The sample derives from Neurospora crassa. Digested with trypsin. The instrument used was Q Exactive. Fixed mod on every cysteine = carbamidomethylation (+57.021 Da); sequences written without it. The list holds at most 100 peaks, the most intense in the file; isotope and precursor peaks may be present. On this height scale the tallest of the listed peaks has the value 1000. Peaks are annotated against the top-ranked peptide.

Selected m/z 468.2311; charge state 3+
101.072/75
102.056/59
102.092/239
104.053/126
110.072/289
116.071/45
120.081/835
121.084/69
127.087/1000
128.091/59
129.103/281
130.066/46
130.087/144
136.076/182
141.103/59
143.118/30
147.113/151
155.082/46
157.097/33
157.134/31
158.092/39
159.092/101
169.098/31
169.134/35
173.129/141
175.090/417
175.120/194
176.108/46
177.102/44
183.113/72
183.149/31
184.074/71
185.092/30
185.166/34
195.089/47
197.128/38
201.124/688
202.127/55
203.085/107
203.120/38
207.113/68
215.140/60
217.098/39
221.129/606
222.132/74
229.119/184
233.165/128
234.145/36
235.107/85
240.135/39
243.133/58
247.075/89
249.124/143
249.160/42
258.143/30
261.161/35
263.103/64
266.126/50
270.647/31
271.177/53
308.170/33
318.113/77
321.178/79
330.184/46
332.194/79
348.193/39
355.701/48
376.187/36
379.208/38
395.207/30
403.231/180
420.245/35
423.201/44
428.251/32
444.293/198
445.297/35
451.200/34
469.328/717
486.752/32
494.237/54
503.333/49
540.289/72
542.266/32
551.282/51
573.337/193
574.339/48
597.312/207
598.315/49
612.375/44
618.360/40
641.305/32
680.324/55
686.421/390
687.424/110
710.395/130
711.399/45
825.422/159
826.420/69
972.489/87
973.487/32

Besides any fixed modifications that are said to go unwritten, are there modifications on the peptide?
No modification to report.

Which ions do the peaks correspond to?
147.113 (y1), 332.194 (y3), 403.231 (y4), 540.289 (y5), 270.647 (y5++), 597.312 (y6), 710.395 (y7), 355.701 (y7++), 825.422 (y8), 972.489 (y9), 486.752 (y9++), 203.085 (b2), 318.113 (b3), 129.103 (y1-H2O), 130.087 (y1-NH3), 258.143 (y2-NH3), 175.090 (a2), 266.126 (internal GHA), 308.170 (internal LGH), 376.187 (internal DLF), 379.208 (internal LGHA), 423.201 (internal DLGH), 101.072 (imm(Q)), 104.053 (imm(M)), 110.072 (imm(H)), 120.081 (imm(F)), 121.084 (imm(F) M+1), 598.315 (y6 M+1), 711.399 (y7 M+1), 826.420 (y8 M+1), 973.487 (y9 M+1)

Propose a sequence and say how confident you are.
AMDLFDLGHAGQK (0.99)

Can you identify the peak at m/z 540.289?
Identity of m/z 540.289: y5 - the last 5 residues (HAGQK), charge 1+.